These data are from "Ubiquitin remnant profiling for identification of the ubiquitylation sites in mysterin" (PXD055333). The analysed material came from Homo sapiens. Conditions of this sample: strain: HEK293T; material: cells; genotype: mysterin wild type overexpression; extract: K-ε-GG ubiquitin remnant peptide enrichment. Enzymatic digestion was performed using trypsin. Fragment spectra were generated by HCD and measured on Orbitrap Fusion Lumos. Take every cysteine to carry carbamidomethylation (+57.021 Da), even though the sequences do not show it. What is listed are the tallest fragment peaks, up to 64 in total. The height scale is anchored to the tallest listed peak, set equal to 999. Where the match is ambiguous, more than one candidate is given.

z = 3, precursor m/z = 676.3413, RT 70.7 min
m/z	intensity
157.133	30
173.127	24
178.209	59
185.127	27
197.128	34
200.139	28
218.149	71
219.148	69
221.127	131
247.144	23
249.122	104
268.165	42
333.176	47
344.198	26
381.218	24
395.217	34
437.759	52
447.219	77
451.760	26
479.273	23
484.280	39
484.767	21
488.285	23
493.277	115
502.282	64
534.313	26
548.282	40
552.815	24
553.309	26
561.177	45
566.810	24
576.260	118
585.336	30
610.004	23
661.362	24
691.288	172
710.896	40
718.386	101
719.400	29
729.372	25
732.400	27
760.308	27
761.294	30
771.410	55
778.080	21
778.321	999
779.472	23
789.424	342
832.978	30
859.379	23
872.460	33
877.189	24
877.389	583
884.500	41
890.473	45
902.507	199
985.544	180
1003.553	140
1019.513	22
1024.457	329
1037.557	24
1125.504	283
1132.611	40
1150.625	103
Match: FGTK[GG]GLAITFVSDENDAK, probability 98%
Formula: C89H139N23O31 | Calculated mass: 2026.0007 Da | Explained intensity: 84% | Bonds covered: 12 of 17
Annotated peaks:
157.133	30	int. LA-CO
173.127	24	?
178.209	59	?
185.127	27	int. LA
197.128	34	?
200.139	28	y2-H2O
218.149	71	y2
219.148	69	int. FV-CO
221.127	131	int. TF-CO
247.144	23	int. FV
249.122	104	int. TF
268.165	42	?
333.176	47	y3
344.198	26	?
381.218	24	?
395.217	34	b7^2
437.759	52	?
447.219	77	y4
451.760	26	b8^2
479.273	23	?
484.280	39	?
484.767	21	?
488.285	23	?
493.277	115	b9-H2O^2
502.282	64	b9^2
534.313	26	?
548.282	40	b4
552.815	24	?
553.309	26	?
561.177	45	?
566.810	24	b10-H2O^2
576.260	118	y5
585.336	30	?
610.004	23	?
661.362	24	?
691.288	172	y6
710.896	40	?
718.386	101	b6
719.400	29	?
729.372	25	?
732.400	27	?
760.308	27	y7-H2O
761.294	30	y7-NH3
771.410	55	b7-H2O
778.080	21	?
778.321	999	y7
779.472	23	?
789.424	342	b7
832.978	30	?
859.379	23	y8-H2O
872.460	33	?
877.189	24	?
877.389	583	y8
884.500	41	b8-H2O
890.473	45	?
902.507	199	b8
985.544	180	b9-H2O
1003.553	140	b9
1019.513	22	?
1024.457	329	y9
1037.557	24	?
1125.504	283	y10
1132.611	40	b10-H2O
1150.625	103	b10